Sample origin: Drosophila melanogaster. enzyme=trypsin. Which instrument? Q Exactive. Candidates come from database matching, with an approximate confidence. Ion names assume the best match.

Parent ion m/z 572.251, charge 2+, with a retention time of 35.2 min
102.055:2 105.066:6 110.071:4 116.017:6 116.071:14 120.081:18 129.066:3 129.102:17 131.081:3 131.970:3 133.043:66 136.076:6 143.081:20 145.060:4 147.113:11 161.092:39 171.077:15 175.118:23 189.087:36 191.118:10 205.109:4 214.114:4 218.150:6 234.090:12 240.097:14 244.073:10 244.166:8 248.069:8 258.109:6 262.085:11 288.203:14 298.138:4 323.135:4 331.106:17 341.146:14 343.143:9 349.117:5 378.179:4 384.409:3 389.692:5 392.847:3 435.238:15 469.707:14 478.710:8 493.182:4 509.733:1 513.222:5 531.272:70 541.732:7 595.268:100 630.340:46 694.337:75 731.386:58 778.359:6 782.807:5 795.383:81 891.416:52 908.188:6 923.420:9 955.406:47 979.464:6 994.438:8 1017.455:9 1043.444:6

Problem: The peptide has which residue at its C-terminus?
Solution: The residue is arginine (R).

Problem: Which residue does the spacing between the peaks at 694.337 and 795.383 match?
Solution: Here the gap is 101.046, a match for threonine (T) with its residue mass of 101.048.

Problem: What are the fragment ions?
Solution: {"y1 +R": 175.12, "y2 +L": 288.20, "y3 +M[Oxidation]": 435.24, "y4 +C[Carbamidomethyl]": 595.27, "y4 2+": 298.14, "y5 +V": 694.34, "y6 +T": 795.38, "y7 +C[Carbamidomethyl]": 955.41, "b2 +TS": 189.09, "b3 +C[Carbamidomethyl]": 349.12, "y4-CH4SO": 531.27, "y5-CH4SO": 630.34, "y6-CH4SO": 731.39, "y6-NH3": 778.36, "y7-CH4SO": 891.42, "b2-H2O": 171.08, "b3-H2O": 331.11, "a2": 161.09, "internal C[Carbamidomethyl]T-CO": 234.09, "internal C[Carbamidomethyl]T-H2O": 244.07, "internal SC[Carbamidomethyl]": 248.07, "internal C[Carbamidomethyl]T": 262.09, "immonium C(cam)": 133.04}

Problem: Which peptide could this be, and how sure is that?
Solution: TSC[Carbamidomethyl]TVC[Carbamidomethyl]M[Oxidation]LR - 99%

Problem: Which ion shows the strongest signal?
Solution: The signal at m/z 595.268 is annotated y4: the last 4 residues (CMLR), charge 1+.

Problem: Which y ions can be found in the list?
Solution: y1, y2, y3, y4, y5, y6 and y7.